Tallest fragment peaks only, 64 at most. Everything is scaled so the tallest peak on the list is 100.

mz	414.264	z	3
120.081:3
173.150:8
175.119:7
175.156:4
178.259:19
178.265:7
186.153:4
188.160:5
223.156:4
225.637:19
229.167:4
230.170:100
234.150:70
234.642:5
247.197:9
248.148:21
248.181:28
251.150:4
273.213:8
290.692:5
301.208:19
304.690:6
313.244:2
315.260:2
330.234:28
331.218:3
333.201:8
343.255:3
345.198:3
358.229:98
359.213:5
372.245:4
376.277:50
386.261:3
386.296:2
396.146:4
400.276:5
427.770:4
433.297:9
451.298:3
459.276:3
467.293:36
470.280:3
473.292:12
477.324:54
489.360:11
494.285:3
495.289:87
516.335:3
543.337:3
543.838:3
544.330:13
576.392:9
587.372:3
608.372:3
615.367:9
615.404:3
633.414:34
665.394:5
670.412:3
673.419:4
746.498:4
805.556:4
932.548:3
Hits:
1. [+229.1629]-QHLGVTK[+229.1629] [high]
Modified residues: a TMT 6/10/11-plex tag on the N-terminus and a TMT 6/10/11-plex tag on K7
Elemental formula: C50[13C]8H99N13[15N]2O14
Share of listed intensity explained: 61%
Cleavages seen: 6 of 6
Observed mass: 1239.770 Da
Peak labels: internal HL-CO at 223.156, cleaved tag at 230.170, b2^2+ at 248.148, internal HL at 251.150, b3^2+ at 304.690, a1 at 330.234, b4^2+ at 333.201, b1 at 358.229, y1 at 376.277, a2 at 467.293, y2 at 477.324, b2 at 495.289, y3 at 576.392, b3 at 608.372, y4-H2O at 615.404, y4 at 633.414, b4 at 665.394, y5 at 746.498

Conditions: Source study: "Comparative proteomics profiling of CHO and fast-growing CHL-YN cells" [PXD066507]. The sample analysed here came from Cricetulus griseus. Experimental condition: tmt channels: CHO-K1-IgG cells, CHL-YN-IgG cells, lung tissue (triplicates); fraction: 12. Digestion protease: trypsin. Instrument: Orbitrap Fusion Lumos; fragmentation: HCD.